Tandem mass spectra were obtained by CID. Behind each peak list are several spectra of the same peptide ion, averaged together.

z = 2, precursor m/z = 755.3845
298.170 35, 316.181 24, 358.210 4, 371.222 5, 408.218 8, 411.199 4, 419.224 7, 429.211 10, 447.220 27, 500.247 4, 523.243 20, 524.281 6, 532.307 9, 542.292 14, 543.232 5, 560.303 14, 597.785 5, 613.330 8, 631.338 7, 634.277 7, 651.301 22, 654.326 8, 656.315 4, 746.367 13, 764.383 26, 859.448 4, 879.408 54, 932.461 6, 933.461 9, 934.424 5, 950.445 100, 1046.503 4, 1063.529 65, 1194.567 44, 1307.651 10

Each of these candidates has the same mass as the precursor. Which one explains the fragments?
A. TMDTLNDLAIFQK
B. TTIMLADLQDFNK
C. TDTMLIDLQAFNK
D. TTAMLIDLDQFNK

TTIMLADLQDFNK, labeled B. Matched b and y ion counts: 0 for A, 17 for B, 1 for C and 9 for D.

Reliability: 99%
Fragment annotation:
| m/z | ion |
|---|---|
| 408.22 | y3 +FNK |
| 523.24 | y4 +D |
| 651.30 | y5 +Q |
| 764.38 | y6 +L |
| 879.41 | y7 +D |
| 950.45 | y8 +A |
| 1063.53 | y9 +L |
| 1194.57 | y10 +M |
| 597.79 | y10 2+ |
| 1307.65 | y11 +I |
| 654.33 | y11 2+ |
| 316.18 | b3 +TTI |
| 447.22 | b4 +M |
| 560.30 | b5 +L |
| 631.34 | b6 +A |
| 746.37 | b7 +D |
| 859.45 | b8 +L |
| 634.28 | y5-NH3 |
| 1046.50 | y9-NH3 |
| 298.17 | b3-H2O |
| 429.21 | b4-H2O |
| 542.29 | b5-H2O |
| 613.33 | b6-H2O |
| 419.22 | a4 |
| 532.31 | a5 |
| 358.21 | IML internal |